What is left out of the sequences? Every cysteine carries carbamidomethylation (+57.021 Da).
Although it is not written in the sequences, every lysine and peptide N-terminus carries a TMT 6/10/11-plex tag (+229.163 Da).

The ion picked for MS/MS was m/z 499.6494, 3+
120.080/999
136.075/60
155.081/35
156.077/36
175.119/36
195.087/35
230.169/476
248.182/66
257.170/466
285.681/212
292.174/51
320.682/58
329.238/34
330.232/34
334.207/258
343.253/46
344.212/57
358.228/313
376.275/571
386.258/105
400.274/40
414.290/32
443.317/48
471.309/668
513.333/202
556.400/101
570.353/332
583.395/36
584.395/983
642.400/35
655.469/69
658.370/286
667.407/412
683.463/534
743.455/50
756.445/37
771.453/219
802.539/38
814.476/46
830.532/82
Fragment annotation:
* 376.275 = y1
* 513.333 = y2
* 257.170 = y2^2+
* 570.353 = y3
* 285.681 = y3^2+
* 667.407 = y4
* 334.207 = y4^2+
* 814.476 = y5
* 358.228 = b1
* 471.309 = b2
* 584.395 = b3
* 683.463 = b4
* 830.532 = b5
* 330.232 = a1
* 443.317 = a2
* 556.400 = a3
* 655.469 = a4
* 802.539 = a5
* 155.081 = int PG
* 195.087 = int GH
* 120.080 = immonium F
* 230.169 = tag ion
Candidate sequences:
1) QLLVFPGHK, near certain
Modified residues: only the fixed ones; Formula: C66[13C]8H119N15[15N]2O15; Calculated mass: 1495.9281 Da; Precursor error: -1.1 ppm; Explained intensity: 84%; Bonds covered: 8 of 8; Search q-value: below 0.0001; From protein: WD repeat domain phosphoinositide-interacting protein 4 (WDR45, Q9Y484); Position in protein: 157-165; Taxon: Homo sapiens; Observed mass: 1495.926 Da; Order not shown by the fragments: none

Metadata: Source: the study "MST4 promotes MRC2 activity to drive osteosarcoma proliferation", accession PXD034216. Sample: Homo sapiens. The sample: strain: SaOS-2; material: osteosarcoma cells; tmt mix: MST4 overexpression and empty vector control, three replicates each. Digestion enzyme: trypsin. The instrument was Orbitrap Fusion, and the fragmentation method was HCD.